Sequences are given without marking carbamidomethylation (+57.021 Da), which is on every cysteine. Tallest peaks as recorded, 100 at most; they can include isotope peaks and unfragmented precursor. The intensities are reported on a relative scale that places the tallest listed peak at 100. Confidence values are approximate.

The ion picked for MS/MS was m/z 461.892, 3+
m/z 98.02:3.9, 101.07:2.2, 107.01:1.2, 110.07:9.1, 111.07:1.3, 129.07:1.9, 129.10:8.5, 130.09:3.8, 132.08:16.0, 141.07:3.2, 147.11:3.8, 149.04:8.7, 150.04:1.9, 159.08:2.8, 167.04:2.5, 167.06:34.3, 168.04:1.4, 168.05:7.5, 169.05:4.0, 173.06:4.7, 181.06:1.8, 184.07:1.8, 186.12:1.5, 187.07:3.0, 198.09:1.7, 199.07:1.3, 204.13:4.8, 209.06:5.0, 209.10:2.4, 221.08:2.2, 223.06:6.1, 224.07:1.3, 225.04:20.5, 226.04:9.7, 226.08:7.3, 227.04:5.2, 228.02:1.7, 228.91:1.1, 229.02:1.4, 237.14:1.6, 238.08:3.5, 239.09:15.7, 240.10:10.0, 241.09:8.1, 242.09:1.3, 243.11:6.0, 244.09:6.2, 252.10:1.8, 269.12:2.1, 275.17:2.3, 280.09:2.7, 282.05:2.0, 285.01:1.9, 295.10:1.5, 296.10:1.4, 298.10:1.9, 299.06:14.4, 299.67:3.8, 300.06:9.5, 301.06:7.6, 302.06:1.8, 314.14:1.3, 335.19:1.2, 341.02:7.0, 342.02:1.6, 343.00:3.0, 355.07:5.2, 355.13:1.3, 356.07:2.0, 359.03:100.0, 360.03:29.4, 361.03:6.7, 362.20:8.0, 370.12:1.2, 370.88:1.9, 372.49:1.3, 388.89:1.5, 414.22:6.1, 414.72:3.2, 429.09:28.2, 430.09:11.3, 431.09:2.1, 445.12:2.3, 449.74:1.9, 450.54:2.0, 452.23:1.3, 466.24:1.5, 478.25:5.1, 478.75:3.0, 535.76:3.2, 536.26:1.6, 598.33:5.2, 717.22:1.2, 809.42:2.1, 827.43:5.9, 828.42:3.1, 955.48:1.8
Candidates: {"NQADGAGTAHVSAGK": "99%"}
Calculated monoisotopic mass: 1382.6539 Da; Intensity explained: 18%; Cleavages seen: 11 of 14; Measured neutral mass: 1382.654 Da; Order not shown by the fragments: N1-Q2, G7-T8, H10-V11
Ion assignments: {"147.11": "y1", "204.13": "y2", "275.17": "y3", "362.20": "y4", "598.33": "y6", "299.67": "y6²⁺", "335.19": "y7²⁺", "827.43": "y9", "414.22": "y9²⁺", "449.74": "y10²⁺", "955.48": "y11", "478.25": "y11²⁺", "535.76": "y12²⁺", "243.11": "b2", "314.14": "b3", "129.10": "y1-H2O", "130.09": "y1-NH3", "186.12": "y2-H2O", "809.42": "y9-H2O", "226.08": "b2-NH3", "101.07": "Q immonium", "110.07": "H immonium", "111.07": "H immonium isotope", "414.72": "y9²⁺ isotope", "478.75": "y11²⁺ isotope"}

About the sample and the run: Source species: Mus musculus. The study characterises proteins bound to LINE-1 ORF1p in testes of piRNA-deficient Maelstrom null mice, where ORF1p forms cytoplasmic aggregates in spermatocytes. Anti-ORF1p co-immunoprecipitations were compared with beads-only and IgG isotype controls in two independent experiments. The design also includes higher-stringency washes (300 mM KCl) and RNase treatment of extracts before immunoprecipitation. Sample conditions: strain: C57BL/6; material: testis extract; genotype: Mael knockout; time: 3 months of age; treatment: anti-ORF1p immunoprecipitation; rnase treatment: RNase A, T1 and I. The protease here was trypsin. Precursors were fragmented using HCD; instrument: Q Exactive.